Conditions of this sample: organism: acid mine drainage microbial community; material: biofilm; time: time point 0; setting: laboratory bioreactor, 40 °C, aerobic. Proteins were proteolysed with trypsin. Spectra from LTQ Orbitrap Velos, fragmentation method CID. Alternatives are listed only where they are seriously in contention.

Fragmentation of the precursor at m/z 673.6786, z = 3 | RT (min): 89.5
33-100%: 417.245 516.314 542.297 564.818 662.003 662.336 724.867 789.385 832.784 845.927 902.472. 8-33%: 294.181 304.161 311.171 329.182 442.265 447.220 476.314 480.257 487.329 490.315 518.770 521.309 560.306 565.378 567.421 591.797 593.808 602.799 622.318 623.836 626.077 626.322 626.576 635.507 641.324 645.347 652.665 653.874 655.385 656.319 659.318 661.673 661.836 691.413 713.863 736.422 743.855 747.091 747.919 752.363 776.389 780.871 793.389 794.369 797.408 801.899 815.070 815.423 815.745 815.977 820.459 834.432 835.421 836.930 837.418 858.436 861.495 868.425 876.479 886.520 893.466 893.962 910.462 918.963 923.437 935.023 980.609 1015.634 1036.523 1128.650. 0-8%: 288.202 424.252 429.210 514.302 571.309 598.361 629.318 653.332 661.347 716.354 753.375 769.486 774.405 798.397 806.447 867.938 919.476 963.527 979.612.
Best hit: NTIIELMKENGMQ(+0.98)VIER (confidence 98%)
Precursor error: -1.8 ppm | Share of listed intensity explained: 40% | Bonds covered: 11 of 16 | Neutral mass: 2018.014 Da | Residues the ladder does not order: N1-T2, L6-M7, K8-N10, E16-R17
Peak identities: 304.161 is y2, 417.245 is y3, 516.314 is y4, 645.347 is y5, 776.389 is y6, 602.799 is y10 2+, 724.867 is y12 2+, 789.385 is y13 2+, 845.927 is y14 2+, 902.472 is y15 2+, 329.182 is b3, 442.265 is b4, 571.309 is b5, 815.423 is b7, 593.808 is b10 2+, 622.318 is b11 2+, 752.363 is b13 2+, 801.899 is b14 2+, 858.436 is b15 2+, 659.318 is y11-H2O 2+, 716.354 is y12-NH3 2+, 780.871 is y13-NH3 2+, 836.930 is y14-H2O 2+, 837.418 is y14-NH3 2+, 893.466 is y15-H2O 2+, 893.962 is y15-NH3 2+, 311.171 is b3-H2O, 424.252 is b4-H2O, 798.397 is b7-NH3, 743.855 is b13-NH3 2+, 793.389 is b14-NH3 2+, 429.210 is KENG internal